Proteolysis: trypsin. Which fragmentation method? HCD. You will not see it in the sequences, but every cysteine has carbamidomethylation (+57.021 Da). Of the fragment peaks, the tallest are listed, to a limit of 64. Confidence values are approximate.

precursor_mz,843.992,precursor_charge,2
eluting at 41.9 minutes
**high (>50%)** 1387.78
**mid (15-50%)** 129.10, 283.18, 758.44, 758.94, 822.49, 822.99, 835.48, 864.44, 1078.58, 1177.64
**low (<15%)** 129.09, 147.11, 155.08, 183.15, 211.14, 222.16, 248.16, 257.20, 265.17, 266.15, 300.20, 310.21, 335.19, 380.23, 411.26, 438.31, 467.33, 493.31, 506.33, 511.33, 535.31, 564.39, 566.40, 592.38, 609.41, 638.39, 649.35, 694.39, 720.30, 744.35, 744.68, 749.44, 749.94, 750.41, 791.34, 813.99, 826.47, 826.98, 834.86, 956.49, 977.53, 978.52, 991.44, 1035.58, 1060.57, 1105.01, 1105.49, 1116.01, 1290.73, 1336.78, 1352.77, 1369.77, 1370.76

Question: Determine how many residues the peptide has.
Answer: It contains 15 residues.

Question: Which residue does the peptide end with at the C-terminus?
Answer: It is lysine (K).

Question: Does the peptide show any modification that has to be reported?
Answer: Yes, it bears carbamylation on the N-terminus.

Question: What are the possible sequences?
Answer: [Carbamyl]-KKPIVTINTNSISTK, 99%

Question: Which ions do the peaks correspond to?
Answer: 147.11 y1, 248.16 y2, 335.19 y3, 535.31 y5, 649.35 y6, 750.41 y7, 864.44 y8, 977.53 y9, 1078.58 y10, 1177.64 y11, 1290.73 y12, 1387.78 y13, 694.39 y13²⁺, 758.44 y14²⁺, 300.20 b2, 609.41 b5, 1352.77 b12, 129.10 y1-H2O, 1060.57 y10-H2O, 1369.77 y13-H2O, 1370.76 y13-NH3, 749.44 y14-H2O²⁺, 749.94 y14-NH3²⁺, 283.18 b2-NH3, 380.23 b3-NH3, 493.31 b4-NH3, 592.38 b5-NH3, 835.48 p-NH3²⁺, 183.15 internal-PI-CO, 211.14 internal-PI, 310.21 internal-PIV, 411.26 internal-PIVT, 438.31 internal-KPIV, 638.39 internal-PIVTIN, 758.94 y14²⁺ isotope

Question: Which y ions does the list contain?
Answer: y1, y2, y3, y5, y6, y7, y8, y9, y10, y11, y12, y13 and y14.

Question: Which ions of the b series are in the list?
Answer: b2, b5 and b12.

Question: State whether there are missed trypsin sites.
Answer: Yes: after K1 (1 in all).

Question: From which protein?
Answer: Zinc finger MYM-type protein 4 (ZMYM4, Q5VZL5), residues 429 to 443.